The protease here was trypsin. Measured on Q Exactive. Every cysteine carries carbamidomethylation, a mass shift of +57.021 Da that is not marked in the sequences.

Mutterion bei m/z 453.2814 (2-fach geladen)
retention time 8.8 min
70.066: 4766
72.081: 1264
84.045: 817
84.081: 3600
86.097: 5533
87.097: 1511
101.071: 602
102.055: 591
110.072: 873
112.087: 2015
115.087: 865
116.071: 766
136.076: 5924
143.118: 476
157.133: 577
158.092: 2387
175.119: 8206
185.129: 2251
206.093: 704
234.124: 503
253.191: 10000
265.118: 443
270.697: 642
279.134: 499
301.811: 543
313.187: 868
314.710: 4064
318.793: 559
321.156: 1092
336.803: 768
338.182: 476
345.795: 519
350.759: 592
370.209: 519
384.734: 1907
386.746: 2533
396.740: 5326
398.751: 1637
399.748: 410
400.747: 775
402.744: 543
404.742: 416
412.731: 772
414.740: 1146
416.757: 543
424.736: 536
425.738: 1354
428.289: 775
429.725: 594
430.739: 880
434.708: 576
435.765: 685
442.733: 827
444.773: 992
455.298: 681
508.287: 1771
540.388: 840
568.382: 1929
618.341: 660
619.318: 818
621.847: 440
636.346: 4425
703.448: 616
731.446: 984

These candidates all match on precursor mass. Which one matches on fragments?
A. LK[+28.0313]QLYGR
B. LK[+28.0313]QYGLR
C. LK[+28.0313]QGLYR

Select C (LK[+28.0313]QGLYR). The counts of b and y ions that match are 5 for A, 5 for B and 8 for C.

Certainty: fairly high
Annotation: imm. Q-NH3 (84.045) | imm. L/I (86.097) | imm. Q (101.071) | imm. R-NH3 (112.087) | imm. Y (136.076) | y1-NH3 (158.092) | y1 (175.119) | b2-NH3 (253.191) | y2-NH3 (321.156) | y2 (338.182) | y6²⁺ (396.740) | precursor-NH3²⁺ (444.773) | b4 (455.298) | y4 (508.287) | a5 (540.388) | b5 (568.382) | y5-NH3 (619.318) | y5 (636.346) | a6 (703.448) | b6 (731.446)